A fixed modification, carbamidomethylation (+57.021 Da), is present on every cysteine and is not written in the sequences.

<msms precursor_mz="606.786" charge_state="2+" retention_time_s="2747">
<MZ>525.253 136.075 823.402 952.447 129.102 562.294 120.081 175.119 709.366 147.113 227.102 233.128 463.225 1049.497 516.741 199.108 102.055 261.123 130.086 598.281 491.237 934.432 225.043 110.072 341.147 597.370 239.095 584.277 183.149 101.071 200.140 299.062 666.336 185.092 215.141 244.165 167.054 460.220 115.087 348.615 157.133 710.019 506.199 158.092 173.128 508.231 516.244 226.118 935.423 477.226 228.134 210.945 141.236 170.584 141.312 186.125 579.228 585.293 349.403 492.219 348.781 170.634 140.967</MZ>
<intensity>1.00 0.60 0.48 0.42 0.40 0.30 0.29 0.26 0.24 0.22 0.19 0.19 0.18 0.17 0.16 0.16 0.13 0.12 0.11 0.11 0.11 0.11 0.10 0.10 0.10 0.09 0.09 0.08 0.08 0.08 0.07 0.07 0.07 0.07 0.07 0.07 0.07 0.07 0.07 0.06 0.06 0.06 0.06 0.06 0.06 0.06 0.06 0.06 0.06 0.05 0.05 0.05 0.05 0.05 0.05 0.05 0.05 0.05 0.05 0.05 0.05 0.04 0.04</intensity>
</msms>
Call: YPENFVNSSR
Match probability: 99%
Runners-up: none
Calculated mass: 1211.5571 Da | Backbone bonds with an ion: 7 of 9 | Protein: R3H domain-containing protein (Mp_7g14380, A0AAF6BZI6) | Protein's organism: Marchantia polymorpha | Neutral mass: 1211.557 Da | Residues whose order the peaks leave open: N7-S9
Identified fragments: y9^2 = 525.253 | immonium Y = 136.075 | y7 = 823.402 | y8 = 952.447 | y5 = 562.294 | immonium F = 120.081 | y1 = 175.119 | y6 = 709.366 | int. PE = 227.102 | a2 = 233.128 | y4 = 463.225 | y9 = 1049.497 | y9-NH3^2 = 516.741 | int. PE-CO = 199.108 | immonium E = 102.055 | b2 = 261.123 | y8-H2O = 934.432 | int. PEN = 341.147 | y1-NH3 = 158.092 | y9-H2O^2 = 516.244 | y8-NH3 = 935.423

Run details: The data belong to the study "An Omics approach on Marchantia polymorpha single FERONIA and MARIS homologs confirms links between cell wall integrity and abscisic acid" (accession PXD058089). Taxonomy: Marchantia polymorpha. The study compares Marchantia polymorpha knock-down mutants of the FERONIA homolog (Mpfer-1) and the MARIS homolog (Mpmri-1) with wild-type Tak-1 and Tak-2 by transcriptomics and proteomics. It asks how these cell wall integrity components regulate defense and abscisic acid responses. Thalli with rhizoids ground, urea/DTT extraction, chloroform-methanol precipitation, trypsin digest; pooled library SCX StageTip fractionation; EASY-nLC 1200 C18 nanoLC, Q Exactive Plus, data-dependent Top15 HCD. Sample details: run type: fraction series; material: thallus with rhizoids; pooled conditions: Tak-1, Tak-2, Mpfer-1, Mpmri-1; extract: strong cation exchange fractionation; fraction: SCX fraction 8. Proteins were subjected to digestion with trypsin. Run on Q Exactive Plus, fragmented with HCD.